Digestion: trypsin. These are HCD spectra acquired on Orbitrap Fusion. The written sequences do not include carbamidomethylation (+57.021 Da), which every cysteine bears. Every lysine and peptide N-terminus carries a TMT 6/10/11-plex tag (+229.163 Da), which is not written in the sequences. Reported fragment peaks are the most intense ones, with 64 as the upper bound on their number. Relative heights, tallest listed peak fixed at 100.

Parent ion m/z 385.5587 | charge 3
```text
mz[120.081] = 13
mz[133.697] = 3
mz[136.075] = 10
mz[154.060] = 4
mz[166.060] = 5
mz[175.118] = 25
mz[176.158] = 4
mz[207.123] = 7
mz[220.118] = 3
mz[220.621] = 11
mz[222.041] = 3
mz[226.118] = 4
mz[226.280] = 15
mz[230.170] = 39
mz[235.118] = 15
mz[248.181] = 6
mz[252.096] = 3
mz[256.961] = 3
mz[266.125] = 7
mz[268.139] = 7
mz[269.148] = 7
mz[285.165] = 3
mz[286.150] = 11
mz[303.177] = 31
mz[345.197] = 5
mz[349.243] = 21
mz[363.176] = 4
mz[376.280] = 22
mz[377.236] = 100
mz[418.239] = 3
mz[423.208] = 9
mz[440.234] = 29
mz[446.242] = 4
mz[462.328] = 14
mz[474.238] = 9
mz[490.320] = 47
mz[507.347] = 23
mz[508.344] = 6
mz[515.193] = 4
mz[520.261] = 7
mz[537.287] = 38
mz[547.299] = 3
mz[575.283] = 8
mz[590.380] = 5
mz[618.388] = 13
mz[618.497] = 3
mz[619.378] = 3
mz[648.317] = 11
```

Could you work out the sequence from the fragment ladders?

From precursor m/z 385.5587 and charge 3+, the neutral mass comes to 1153.654 Da.

Beginning at water plus a proton (19.018), read the y ions from the C-terminus:
y1 175.118: +156.100 = R
y2 303.177: +128.059 = Q
y3 440.234: +137.057 = H
y4 537.287: +97.053 = P
How far from the last y ion to MH+? 617.37 = a gap that this step does not resolve

b series from the N-terminal end, starting value H+ (1.007):
b1 377.236: +376.229 = F with the terminal +229.16
b2 490.320: +113.084 = L/I

Given the precursor mass, the b ion at 490.320 and the y ion at 537.287 break bonds that are 128.06 apart: Q

matched_peptide = FLQPHQR; calculated_mass = 1153.656 Da. Telling L from I takes more than these masses.

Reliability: very high
Fragment matches: 120.08 imm. F; 175.12 y1; 207.12 internal-PH-CO; 220.62 y3++; 226.12 internal-QP; 230.17 whole tag; 235.12 internal-PH; 266.13 internal-HQ; 269.15 y4++; 285.17 y2-H2O; 286.15 y2-NH3; 303.18 y2; 349.24 a1; 363.18 internal-QPH; 377.24 b1; 418.24 b5-NH3++; 423.21 y3-NH3; 440.23 y3; 462.33 a2; 490.32 b2; 520.26 y4-NH3; 537.29 y4; 590.38 a3; 648.32 y5-NH3